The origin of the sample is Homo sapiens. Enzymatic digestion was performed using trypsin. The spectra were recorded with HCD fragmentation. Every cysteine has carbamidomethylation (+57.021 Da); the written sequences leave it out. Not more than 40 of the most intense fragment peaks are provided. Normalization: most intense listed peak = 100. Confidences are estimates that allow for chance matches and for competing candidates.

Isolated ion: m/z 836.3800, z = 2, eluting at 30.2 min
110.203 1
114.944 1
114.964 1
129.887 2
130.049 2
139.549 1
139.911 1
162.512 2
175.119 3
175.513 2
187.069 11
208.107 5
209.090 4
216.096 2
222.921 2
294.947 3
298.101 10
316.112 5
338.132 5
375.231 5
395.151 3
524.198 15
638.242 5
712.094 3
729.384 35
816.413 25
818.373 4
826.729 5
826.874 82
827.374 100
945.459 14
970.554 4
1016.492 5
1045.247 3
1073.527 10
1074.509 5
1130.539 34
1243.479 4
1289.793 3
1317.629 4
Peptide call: QPEGEGGAESPGAESLR picked at isotope +1
Certainty: highly likely
Modified residues: none; Chemical formula: C67H107N21O29; Calculated mass: 1669.7544 Da; Matched intensity: 87%; Protein: Transmembrane protein 79 (TMEM79, Q9BSE2); Neutral mass: 1670.745 Da (M+1 peak); Residues whose order the peaks leave open: Q1-E5, P11-E14, S15-L16
Ion assignments:
175.119 y1
187.069 int EG
208.107 b2-H2O
209.090 b2-NH3
298.101 int EGE-H2O
316.112 int EGE
338.132 b3-NH3
375.231 y3
395.151 b4-NH3
524.198 b5-NH3
638.242 b7-NH3
729.384 y7
816.413 y8
826.874 prec-H2O++
827.374 prec-NH3++
945.459 y9
1016.492 y10
1073.527 y11
1130.539 y12